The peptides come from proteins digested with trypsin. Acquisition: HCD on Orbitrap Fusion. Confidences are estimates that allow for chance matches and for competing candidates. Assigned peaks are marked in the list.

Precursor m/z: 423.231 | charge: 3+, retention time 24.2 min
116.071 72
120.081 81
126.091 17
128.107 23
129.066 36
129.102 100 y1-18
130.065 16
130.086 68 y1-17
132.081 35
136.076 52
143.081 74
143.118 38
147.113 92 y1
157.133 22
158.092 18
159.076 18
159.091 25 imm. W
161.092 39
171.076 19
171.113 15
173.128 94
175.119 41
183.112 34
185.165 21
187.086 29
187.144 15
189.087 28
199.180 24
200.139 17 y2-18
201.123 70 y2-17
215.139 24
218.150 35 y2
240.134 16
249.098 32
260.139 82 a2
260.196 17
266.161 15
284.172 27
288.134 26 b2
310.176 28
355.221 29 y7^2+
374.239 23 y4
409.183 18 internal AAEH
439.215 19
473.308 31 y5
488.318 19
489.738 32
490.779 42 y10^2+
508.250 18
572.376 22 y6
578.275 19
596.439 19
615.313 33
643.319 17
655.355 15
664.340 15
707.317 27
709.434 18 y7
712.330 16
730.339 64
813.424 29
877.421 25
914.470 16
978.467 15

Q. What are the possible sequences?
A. TWAAEHVVGVAK 99%

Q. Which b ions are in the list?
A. b2.